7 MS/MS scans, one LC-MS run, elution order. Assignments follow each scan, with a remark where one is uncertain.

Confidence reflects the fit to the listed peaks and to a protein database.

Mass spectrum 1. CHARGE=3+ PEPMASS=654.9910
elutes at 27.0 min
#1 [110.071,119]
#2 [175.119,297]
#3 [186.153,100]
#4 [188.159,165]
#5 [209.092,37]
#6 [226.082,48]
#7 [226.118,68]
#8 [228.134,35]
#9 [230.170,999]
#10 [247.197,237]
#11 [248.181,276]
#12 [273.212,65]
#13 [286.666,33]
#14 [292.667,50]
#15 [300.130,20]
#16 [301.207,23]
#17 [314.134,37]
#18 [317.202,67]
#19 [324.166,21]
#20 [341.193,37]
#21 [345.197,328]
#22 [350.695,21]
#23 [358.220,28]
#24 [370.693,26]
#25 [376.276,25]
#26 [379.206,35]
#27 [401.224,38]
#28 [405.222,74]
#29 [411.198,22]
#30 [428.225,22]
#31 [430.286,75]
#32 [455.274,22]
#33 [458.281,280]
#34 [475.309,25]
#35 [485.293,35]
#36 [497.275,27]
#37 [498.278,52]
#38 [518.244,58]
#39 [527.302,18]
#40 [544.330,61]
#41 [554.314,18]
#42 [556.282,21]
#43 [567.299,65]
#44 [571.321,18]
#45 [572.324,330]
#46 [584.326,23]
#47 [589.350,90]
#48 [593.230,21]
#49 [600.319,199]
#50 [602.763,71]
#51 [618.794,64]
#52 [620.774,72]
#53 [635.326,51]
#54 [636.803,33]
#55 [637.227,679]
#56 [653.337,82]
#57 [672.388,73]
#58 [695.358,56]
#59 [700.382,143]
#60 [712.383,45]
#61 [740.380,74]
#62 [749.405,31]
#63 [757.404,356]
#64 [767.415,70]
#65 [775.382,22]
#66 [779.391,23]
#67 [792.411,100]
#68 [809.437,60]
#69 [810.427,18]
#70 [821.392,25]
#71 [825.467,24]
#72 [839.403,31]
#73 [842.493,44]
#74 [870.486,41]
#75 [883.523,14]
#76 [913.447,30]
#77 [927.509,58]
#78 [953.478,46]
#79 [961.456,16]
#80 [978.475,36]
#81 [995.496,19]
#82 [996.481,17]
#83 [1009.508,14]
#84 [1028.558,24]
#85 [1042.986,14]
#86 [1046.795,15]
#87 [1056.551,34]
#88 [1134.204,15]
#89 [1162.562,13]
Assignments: y1 +R at 175.12; b1 +[TMT6plex]-D at 345.20; b2 +L at 458.28; b3 +N at 572.32; b4 +Q at 700.38; b5 +G at 757.40; b6 +I at 870.49; b7 +G at 927.51; b8 +E at 1056.55; y3-NH3 at 401.22; y4-NH3 at 498.28; y5-H3PO4 at 584.33; y5-H3PO4++ at 292.67; y6-H3PO4 at 712.38; y7-H3PO4 at 809.44; y7-H3PO4++ at 405.22; y9-H3PO4 at 995.50; b3-H2O at 554.31; b5-NH3 at 740.38; a1 at 317.20; a2 at 430.29; a3 at 544.33; a4 at 672.39; a6 at 842.49; a8 at 1028.56; internal-GIG at 228.13; internal-NQG at 300.13; internal-PSR at 341.19; cleaved tag at 230.17
Top hit: [TMT6plex]-DLNQGIGEPQS[Phospho]PSRR, probability 98%

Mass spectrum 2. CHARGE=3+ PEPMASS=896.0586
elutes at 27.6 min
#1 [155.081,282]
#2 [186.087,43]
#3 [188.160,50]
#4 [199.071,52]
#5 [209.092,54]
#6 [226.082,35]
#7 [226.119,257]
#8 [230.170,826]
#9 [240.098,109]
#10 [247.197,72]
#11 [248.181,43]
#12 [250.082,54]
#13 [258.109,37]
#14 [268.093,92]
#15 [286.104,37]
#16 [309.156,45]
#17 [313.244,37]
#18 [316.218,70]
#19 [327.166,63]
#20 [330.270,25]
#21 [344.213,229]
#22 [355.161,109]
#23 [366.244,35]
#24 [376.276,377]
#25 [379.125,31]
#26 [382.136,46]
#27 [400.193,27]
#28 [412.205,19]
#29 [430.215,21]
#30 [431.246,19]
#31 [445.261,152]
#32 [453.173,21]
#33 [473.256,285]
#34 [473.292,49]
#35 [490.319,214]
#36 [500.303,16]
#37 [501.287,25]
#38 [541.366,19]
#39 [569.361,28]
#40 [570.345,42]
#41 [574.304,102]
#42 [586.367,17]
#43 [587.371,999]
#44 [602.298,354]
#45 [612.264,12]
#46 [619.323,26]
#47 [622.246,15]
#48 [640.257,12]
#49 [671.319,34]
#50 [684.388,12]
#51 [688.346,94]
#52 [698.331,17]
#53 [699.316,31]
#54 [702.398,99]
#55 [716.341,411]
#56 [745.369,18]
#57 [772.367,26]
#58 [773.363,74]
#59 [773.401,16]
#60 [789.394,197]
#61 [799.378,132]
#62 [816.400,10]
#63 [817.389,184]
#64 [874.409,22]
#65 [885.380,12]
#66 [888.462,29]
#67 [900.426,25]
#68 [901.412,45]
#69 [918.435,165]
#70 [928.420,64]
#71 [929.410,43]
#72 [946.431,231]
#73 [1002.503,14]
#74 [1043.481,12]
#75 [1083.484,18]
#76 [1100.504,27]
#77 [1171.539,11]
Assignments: y1 +K[TMT6plex] at 376.28; y2 +N at 490.32; y3 +P at 587.37; y4 +D at 702.40; y6 +AD at 888.46; y7 +N at 1002.50; b1 +[TMT6plex]-N at 344.21; b2 +E at 473.26; b3 +E at 602.30; b4 +N at 716.34; b5 +T at 817.39; b6 +E at 946.43; b7 +P at 1043.48; b8 +G at 1100.50; b9 +A at 1171.54; y2-NH3 at 473.29; y3-H2O at 569.36; y3-NH3 at 570.35; y4-H2O at 684.39; b4-H2O at 698.33; b4-NH3 at 699.32; b5-H2O at 799.38; b6-H2O at 928.42; b6-NH3 at 929.41; b8-NH3 at 1083.48; a1 at 316.22; a2 at 445.26; a3 at 574.30; a4 at 688.35; a5 at 789.39; a6 at 918.44; internal-PG at 155.08; internal-NA at 186.09; internal-PGA at 226.12; internal-GAE-H2O at 240.10; internal-GAE at 258.11; internal-EPGA at 355.16; cleaved tag at 230.17
Top hit: [TMT6plex]-NEENTEPGAES[Phospho]SENADDPNK[TMT6plex] with an M+1 precursor, probability 55% / [TMT6plex]-NEENTEPGAESS[Phospho]ENADDPNK[TMT6plex] with an M+1 precursor, probability 40%

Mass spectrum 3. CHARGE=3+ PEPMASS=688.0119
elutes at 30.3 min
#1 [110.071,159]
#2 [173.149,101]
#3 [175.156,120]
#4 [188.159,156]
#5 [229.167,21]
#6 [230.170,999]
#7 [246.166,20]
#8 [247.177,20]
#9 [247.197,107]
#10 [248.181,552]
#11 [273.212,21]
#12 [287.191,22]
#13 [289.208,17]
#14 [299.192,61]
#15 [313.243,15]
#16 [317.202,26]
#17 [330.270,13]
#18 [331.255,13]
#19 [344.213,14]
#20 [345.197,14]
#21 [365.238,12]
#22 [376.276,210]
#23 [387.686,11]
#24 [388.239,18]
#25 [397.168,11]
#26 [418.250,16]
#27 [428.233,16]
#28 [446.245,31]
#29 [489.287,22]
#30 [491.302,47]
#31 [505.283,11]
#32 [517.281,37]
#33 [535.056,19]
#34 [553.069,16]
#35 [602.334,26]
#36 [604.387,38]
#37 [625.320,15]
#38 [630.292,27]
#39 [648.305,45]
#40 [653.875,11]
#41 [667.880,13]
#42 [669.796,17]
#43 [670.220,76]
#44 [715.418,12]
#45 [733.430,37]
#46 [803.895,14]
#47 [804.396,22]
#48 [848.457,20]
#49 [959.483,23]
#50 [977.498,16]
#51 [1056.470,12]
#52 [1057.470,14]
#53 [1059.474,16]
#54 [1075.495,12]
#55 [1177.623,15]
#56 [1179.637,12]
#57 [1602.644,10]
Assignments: y1 +K[TMT6plex] at 376.28; y2 +D at 491.30; y3 +L at 604.39; y4 +E at 733.43; y5 +D at 848.46; y6 +E at 977.50; y7++ +K[TMT6plex] at 667.88; b1 +[TMT6plex]-S at 317.20; b2 +E at 446.25; y4-H2O at 715.42; y6-H2O at 959.48; b2-H2O at 428.23; b4-H3PO4 at 630.29; a1 at 289.21; a2 at 418.25; cleaved tag at 230.17
Top hit: [TMT6plex]-SES[Phospho]DK[TMT6plex]EDELDK[TMT6plex], probability 85% / [TMT6plex]-S[Phospho]ESDK[TMT6plex]EDELDK[TMT6plex], probability 10%

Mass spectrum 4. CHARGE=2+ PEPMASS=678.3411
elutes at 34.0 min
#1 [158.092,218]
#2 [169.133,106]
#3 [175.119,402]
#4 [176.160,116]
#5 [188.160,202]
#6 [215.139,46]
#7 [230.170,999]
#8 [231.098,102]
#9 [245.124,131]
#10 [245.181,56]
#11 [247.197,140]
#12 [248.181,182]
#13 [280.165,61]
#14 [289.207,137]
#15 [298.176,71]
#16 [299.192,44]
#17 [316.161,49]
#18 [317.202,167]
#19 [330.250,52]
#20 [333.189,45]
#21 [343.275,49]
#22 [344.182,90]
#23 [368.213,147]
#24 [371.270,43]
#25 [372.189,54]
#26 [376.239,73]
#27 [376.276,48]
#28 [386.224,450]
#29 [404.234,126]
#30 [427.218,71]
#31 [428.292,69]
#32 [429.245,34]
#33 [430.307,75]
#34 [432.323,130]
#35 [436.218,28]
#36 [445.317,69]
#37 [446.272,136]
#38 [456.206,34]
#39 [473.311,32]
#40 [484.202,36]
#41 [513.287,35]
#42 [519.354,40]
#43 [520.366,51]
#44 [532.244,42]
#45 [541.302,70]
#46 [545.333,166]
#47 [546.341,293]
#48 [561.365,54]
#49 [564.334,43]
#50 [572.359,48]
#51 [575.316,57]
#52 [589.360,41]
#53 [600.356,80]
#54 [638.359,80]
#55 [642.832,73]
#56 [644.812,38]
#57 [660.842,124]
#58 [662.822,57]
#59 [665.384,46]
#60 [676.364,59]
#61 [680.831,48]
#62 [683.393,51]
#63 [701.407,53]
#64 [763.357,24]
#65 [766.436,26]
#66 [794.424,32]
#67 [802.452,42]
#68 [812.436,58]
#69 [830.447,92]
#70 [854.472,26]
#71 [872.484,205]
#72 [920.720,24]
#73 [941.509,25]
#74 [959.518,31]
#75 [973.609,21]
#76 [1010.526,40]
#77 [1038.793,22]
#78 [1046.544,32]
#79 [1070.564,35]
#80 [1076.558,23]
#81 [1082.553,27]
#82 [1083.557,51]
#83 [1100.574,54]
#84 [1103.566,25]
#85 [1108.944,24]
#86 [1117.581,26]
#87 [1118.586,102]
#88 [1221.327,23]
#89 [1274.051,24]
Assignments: y1 +R at 175.12; y3 +AS at 333.19; y4 +L at 446.27; y5 +E at 575.32; y6 +T at 676.36; y8 +PV at 872.48; b1 +[TMT6plex]-S at 317.20; b2 +S[Phospho] at 484.20; y1-NH3 at 158.09; y2-NH3 at 245.12; y3-NH3 at 316.16; y4-NH3 at 429.25; y8-H2O at 854.47; y9-H3PO4 at 941.51; b2-H3PO4 at 386.22; b5-H3PO4 at 683.39; b5-H2O at 763.36; b6-H3PO4 at 812.44; a1 at 289.21; a2 at 456.21; internal-PVT-H2O at 280.17; internal-PVT at 298.18; internal-TEL at 344.18; internal-PVTE at 427.22; cleaved tag at 230.17
Top hit: [TMT6plex]-SS[Phospho]PVTELASR, probability 90% / [TMT6plex]-S[Phospho]SPVTELASR, probability 5%

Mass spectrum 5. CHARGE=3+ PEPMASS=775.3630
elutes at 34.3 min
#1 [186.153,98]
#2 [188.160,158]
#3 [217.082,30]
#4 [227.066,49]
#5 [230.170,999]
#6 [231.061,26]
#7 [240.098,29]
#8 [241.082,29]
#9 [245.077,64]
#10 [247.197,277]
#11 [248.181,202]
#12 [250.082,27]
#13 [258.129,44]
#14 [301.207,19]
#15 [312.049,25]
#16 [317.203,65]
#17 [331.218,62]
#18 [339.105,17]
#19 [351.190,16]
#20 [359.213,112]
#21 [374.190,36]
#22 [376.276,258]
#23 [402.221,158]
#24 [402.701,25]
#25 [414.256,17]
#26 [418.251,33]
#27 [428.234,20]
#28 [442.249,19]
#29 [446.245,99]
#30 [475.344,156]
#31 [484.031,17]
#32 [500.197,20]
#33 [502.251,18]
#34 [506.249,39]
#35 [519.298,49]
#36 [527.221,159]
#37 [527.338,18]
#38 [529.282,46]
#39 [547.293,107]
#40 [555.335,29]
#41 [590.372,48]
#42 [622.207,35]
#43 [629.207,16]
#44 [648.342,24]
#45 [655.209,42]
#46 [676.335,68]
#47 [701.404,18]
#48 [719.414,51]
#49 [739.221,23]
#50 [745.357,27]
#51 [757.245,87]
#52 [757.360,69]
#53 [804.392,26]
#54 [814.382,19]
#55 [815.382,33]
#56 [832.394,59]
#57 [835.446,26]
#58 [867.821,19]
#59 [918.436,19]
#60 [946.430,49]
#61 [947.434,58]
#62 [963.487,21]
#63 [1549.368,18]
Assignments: y1 +K[TMT6plex] at 376.28; y2 +V at 475.34; y3 +D at 590.37; y4 +E at 719.41; y6 +ED at 963.49; b1 +[TMT6plex]-E at 359.21; b2 +S at 446.25; b3 +T at 547.29; b4 +E at 676.34; y4-H2O at 701.40; b2-H2O at 428.23; b3-H2O at 529.28; b5-H3PO4 at 745.36; b6-H3PO4 at 832.39; b7-H3PO4 at 946.43; a1 at 331.22; a2 at 418.25; a3 at 519.30; a4 at 648.34; cleaved tag at 230.17; b7-H3PO4 iso1 at 947.43
Top hit: [TMT6plex]-ESTES[Phospho]SNTTIEDEDVK[TMT6plex] with an M+2 precursor, probability 55% / [TMT6plex]-ESTESS[Phospho]NTTIEDEDVK[TMT6plex] with an M+2 precursor, probability 30% / [TMT6plex]-ESTESSNTT[Phospho]IEDEDVK[TMT6plex] with an M+2 precursor, probability 10% / [TMT6plex]-ESTESSNT[Phospho]TIEDEDVK[TMT6plex] with an M+2 precursor, probability 5%

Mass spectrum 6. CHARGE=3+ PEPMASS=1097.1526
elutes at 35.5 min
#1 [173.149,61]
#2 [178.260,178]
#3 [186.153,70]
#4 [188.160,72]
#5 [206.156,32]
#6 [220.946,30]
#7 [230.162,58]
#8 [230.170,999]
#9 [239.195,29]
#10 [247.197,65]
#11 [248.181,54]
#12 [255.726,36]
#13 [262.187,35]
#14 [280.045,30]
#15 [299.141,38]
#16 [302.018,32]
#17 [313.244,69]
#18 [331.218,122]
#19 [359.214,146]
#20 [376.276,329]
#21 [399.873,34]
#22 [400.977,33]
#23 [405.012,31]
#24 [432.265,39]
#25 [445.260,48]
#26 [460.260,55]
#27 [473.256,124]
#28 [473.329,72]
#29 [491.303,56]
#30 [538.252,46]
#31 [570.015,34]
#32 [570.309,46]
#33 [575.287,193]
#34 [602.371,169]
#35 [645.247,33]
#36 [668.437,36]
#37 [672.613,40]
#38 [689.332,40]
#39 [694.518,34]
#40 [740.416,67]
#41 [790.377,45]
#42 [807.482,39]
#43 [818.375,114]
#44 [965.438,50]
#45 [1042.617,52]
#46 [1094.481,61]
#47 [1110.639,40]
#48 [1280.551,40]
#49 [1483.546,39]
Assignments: y1 +K[TMT6plex] at 376.28; y3 +PE at 602.37; b1 +[TMT6plex]-T at 331.22; b2 +E at 460.26; b3 +D at 575.29; b5 +GG at 689.33; b6 +E at 818.38; b7 +F at 965.44; b8 +E at 1094.48; b10 +EG at 1280.55; a2 at 432.27; a6 at 790.38; cleaved tag at 230.17
Top hit: [TMT6plex]-TEDGGEFEEGASENNAK[TMT6plex]ES[Phospho]S[Phospho]PEK[TMT6plex] with an M+1 precursor, probability 45% / [TMT6plex]-TEDGGEFEEGAS[Phospho]ENNAK[TMT6plex]ESS[Phospho]PEK[TMT6plex] with an M+1 precursor, probability 35% / [TMT6plex]-TEDGGEFEEGAS[Phospho]ENNAK[TMT6plex]ES[Phospho]SPEK[TMT6plex] with an M+1 precursor, probability 5%

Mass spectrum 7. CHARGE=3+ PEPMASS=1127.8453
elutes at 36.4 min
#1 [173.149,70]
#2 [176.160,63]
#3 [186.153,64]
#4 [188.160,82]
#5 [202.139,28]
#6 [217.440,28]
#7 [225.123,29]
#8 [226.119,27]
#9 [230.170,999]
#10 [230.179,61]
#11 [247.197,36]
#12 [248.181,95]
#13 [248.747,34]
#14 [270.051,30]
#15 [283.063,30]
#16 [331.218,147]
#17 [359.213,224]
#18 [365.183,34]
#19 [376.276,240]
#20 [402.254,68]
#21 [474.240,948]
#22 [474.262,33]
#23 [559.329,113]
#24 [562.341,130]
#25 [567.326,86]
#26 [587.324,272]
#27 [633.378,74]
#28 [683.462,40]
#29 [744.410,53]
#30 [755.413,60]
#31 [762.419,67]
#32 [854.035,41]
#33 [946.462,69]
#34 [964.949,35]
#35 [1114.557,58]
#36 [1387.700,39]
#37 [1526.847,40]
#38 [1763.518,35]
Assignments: y1 +K[TMT6plex] at 376.28; y3 +GE at 562.34; y4 +A at 633.38; y5 +E at 762.42; b1 +[TMT6plex]-E at 359.21; b2 +D at 474.24; b3 +L at 587.32; b5 +PA at 755.41; y5-H2O at 744.41; y7-H3PO4 at 946.46; y9-H3PO4 at 1114.56; a1 at 331.22; a3 at 559.33; cleaved tag at 230.17
Top hit: [TMT6plex]-EDLPAENGETK[TMT6plex]TEES[Phospho]PAS[Phospho]DEAGEK[TMT6plex] with an M+1 precursor, probability 70% / [TMT6plex]-EDLPAENGETK[TMT6plex]T[Phospho]EESPAS[Phospho]DEAGEK[TMT6plex] with an M+1 precursor, probability 10% / [TMT6plex]-EDLPAENGET[Phospho]K[TMT6plex]TEESPAS[Phospho]DEAGEK[TMT6plex] with an M+1 precursor, probability 10%

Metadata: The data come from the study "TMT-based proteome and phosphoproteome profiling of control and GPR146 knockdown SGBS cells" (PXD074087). Sample organism: Homo sapiens. Experimental condition: strain: SGBS; material: preadipocyte cells; extract: TiO2-enriched phosphopeptides; multiplexed conditions: control and GPR146 knockdown, 3 replicates each. Enzymatic digestion was performed using trypsin. The instrument in this experiment was Orbitrap Fusion Lumos; ions were fragmented by HCD.